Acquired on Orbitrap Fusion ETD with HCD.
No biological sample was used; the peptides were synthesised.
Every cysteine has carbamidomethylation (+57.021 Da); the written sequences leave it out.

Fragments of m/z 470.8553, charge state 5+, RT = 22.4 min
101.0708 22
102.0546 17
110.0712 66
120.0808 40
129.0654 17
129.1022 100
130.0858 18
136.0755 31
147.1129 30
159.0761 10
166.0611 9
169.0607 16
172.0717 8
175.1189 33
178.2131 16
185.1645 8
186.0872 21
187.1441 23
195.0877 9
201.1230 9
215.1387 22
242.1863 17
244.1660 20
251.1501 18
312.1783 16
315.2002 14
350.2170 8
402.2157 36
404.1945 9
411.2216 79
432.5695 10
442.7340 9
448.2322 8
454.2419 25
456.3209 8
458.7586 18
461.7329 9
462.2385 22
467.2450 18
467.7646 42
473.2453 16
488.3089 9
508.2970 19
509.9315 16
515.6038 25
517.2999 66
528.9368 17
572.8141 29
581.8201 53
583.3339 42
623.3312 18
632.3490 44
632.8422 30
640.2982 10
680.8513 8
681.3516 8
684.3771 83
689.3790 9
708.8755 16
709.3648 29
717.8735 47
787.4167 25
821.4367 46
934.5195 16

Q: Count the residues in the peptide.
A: The peptide is 22 residues long.

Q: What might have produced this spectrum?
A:
- LKTLSSTGQGNTEVIHTGTLHR | 99%

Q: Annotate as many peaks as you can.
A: 684.38 (y6+) | 411.22 (y7++) | 110.07 (immonium H) | 517.30 (y9++) | 581.82 (y10++) | 717.87 (y13++) | 821.44 (y7+) | 632.35 (y11++) | 583.33 (y5+) | 467.76 (y8++) | 402.22 (y7-H2O++) | 175.12 (y1+) | 632.84 (y11++ iso1) | 709.36 (y13-NH3++) | 572.81 (y10-H2O++) | 187.14 (TL-CO internal) | 101.07 (immonium Q) | 215.14 (TL internal) | 186.09 (GQ internal) | 508.30 (y4-H2O+) | 458.76 (b9++) | 251.15 (IH internal) | 623.33 (y11-H2O++) | 242.19 (b2+) | 102.05 (immonium E) | 312.18 (y2+) | 708.88 (b14++) | 934.52 (y8+) | 159.08 (TG internal) | 201.12 (LS internal) | 681.35 (y12-NH3++ iso1) | 172.07 (GN internal) | 456.32 (b4+) | 448.23 (y21^5) | 350.22 (VIH internal) | 680.85 (y12-NH3++)